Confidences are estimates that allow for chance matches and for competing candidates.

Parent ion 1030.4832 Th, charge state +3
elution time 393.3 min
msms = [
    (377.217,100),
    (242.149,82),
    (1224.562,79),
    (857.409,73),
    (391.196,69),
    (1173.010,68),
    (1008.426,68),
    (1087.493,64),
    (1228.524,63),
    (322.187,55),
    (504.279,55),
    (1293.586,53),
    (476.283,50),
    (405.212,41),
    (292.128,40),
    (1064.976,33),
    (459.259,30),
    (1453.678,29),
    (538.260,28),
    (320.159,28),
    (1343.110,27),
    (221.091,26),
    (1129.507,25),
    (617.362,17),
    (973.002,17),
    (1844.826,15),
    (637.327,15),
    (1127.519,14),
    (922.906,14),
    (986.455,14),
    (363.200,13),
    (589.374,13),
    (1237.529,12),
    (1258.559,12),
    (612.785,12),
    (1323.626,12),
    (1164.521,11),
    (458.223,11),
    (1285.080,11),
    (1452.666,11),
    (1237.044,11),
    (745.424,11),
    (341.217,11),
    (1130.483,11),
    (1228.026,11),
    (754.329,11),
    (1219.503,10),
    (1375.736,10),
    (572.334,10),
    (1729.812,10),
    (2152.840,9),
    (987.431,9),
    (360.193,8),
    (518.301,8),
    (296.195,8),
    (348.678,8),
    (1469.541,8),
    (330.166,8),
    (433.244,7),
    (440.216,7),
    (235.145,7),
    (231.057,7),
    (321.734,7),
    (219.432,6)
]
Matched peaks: y2 +FR = 322.187, y4 +SE = 538.260, y5 +V = 637.327, y7 +GY = 857.409, y8 +E = 986.455, y9 +T = 1087.493, y10 +H = 1224.562, y10^2+ = 612.785, y11 +V = 1323.626, y12 +E = 1452.666, y17^2+ = 1008.426, y18^2+ +L = 1064.976, y19^2+ +E = 1129.507, y20^2+ +S = 1173.010, y21^2+ +Q = 1237.044, y22^2+ +L = 1293.586, y23^2+ +V = 1343.110, b3 +LAG = 242.149, b4 +Y = 405.212, b5 +V = 504.279, b6 +L = 617.362, b7 +Q = 745.424, y21-H2O^2+ = 1228.026, y21-NH3^2+ = 1228.524, y22-NH3^2+ = 1285.080, a4 = 377.217, a5 = 476.283, int(GY) = 221.091, int(AGY) = 292.128, int(GYV) = 320.159, int(SEL) = 330.166, int(VLQ) = 341.217, int(AGYV) = 391.196, int(GYVL) = 433.244, int(LQSE) = 458.223
First choice: LAGYVLQSELGDFDEEVHTEGYVSEFR
Posterior probability: 0.99
Elemental formula: C138H201N33O48; Theoretical neutral mass: 3088.4302 Da; Precursor error: -0.8 ppm; Matched intensity: 79%; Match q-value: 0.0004; From protein: FERM domain-containing protein (TRIADDRAFT_55017, B3RQK0)

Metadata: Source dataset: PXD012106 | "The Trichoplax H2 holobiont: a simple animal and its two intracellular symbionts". The sample was taken from Trichoplax sp. H2. Proteolysis was carried out with trypsin. The spectra come from Q Exactive, and fragmentation was by HCD.